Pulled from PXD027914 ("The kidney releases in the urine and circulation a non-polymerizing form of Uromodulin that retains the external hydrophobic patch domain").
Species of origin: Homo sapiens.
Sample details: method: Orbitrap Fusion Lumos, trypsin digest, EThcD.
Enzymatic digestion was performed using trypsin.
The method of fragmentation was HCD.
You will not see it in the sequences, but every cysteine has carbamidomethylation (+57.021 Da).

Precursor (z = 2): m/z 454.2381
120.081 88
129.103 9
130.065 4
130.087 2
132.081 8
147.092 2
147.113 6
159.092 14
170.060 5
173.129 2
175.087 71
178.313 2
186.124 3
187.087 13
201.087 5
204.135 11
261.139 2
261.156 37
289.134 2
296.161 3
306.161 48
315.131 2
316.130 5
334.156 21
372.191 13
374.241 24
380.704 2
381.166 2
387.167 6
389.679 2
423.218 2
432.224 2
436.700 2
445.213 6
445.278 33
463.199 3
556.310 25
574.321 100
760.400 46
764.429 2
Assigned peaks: 147.113 y1, 204.135 y2, 261.156 y3, 374.241 y4, 445.278 y5, 574.321 y6, 760.400 y7, 380.704 y7²⁺, 334.156 b2, 463.199 b3, 129.103 y1-H2O, 130.087 y1-NH3, 186.124 y2-H2O, 556.310 y6-H2O, 372.191 y7-NH3²⁺, 306.161 a2, 201.087 int. EA, 316.130 int. WE, 387.167 int. WEA, 120.081 imm(F), 159.092 imm(W)
Suggested sequence: FWEALGGK [almost certain]
Molecular formula: C44H62N10O11
Calculated monoisotopic mass: 906.4600 Da
Error: +1.9 ppm
Explained intensity: 79%
Bond coverage: 7 of 7
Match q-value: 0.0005
Precursor neutral mass: 906.462 Da
Peptide ends: one end was not made by the enzyme